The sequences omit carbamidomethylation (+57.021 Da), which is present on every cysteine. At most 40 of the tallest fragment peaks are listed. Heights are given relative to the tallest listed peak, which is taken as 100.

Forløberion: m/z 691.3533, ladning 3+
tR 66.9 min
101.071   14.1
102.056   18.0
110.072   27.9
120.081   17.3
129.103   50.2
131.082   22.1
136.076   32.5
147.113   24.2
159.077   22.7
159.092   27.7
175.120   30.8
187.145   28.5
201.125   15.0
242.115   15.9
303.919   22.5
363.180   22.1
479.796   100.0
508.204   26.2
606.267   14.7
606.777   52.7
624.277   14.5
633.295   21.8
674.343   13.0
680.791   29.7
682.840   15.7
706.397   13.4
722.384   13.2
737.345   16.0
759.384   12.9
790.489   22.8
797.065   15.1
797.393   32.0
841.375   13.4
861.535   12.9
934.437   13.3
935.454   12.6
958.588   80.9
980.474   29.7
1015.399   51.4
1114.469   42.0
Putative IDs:
1) SPDREDGEEVPAGGILFKR	fairly high, 90%
Modified residues: none | Formula: C89H142N26O31 | Intensity explained: 39% | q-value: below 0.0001 | Measured neutral mass: 2071.038 Da | Order not fixed by the main ion series: S1-E9, G13-K18
Annotated peaks: 175.120 is y1 +R, 790.489 is y7, 861.535 is y8 +A, 958.588 is y9 +P, 479.796 is y9(2+), 1015.399 is b9, 508.204 is b9(2+), 1114.469 is b10 +V, 606.267 is b11(2+) +P, 102.056 is Imm-E, 120.081 is Imm-F

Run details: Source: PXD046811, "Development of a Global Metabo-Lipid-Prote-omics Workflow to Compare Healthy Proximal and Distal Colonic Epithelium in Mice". The material is from Mus musculus. Sample conditions: genotype: wild type; health: healthy. Digestion enzyme: trypsin. Spectra were recorded on Q Exactive HF-X using HCD fragmentation.